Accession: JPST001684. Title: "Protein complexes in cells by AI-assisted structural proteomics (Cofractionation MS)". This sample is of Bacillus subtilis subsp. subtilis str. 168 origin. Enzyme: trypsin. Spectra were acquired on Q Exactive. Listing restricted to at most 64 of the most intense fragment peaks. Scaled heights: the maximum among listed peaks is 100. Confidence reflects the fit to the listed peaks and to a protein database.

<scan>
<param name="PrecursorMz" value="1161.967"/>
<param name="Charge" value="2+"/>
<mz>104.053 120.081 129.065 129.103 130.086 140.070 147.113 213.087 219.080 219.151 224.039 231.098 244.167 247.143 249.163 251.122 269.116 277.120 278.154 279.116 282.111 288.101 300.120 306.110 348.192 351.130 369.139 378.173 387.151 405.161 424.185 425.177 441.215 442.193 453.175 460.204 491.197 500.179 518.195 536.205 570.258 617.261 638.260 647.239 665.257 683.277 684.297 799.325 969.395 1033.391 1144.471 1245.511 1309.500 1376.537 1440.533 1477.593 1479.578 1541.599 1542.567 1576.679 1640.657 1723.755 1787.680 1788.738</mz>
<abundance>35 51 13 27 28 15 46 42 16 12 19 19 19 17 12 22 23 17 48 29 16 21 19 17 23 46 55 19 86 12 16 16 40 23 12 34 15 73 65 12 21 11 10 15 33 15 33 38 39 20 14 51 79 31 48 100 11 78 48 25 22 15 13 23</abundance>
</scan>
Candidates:
1. ETSSMFVTMFESM[+15.9949]DNEYMK 99%
Mods: oxidation on M13
Chemical formula: C98H147N21O36S4
Monoisotopic mass: 2321.9200 Da
Bond coverage: 14 of 18
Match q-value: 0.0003
Source protein: Phosphoenolpyruvate-protein phosphotransferase (ptsI, P08838)
Protein's organism: Bacillus subtilis
Order taken from the database: E1-T2, F10-E11, S12-M13
Assigned peaks: 104.05 = Imm-M, 120.08 = Imm-F, 129.10 = y1-H2O, 130.09 = y1-NH3, 147.11 = y1, 213.09 = b2-H2O, 219.08 = int(SM), 219.15 = int(FV-CO), 231.10 = b2, 247.14 = int(FV), 251.12 = int(MF-CO), 277.12 = int(FE), 278.15 = y2, 279.12 = int(MF), 288.10 = int(SSM-H2O), 300.12 = b3-H2O, 306.11 = int(SSM), 348.19 = int(FVT), 387.15 = b4-H2O, 405.16 = b4, 424.19 = y3-NH3, 441.22 = y3, 518.20 = b5-H2O, 536.21 = b5, 570.26 = y4, 665.26 = b6-H2O, 683.28 = b6, 684.30 = y5, 799.33 = y6, 969.40 = y8-CH4SO, 1033.39 = y8, 1245.51 = y10-CH4SO, 1309.50 = y10, 1440.53 = y11, 1477.59 = y12-CH4SO, 1541.60 = y12, 1640.66 = y13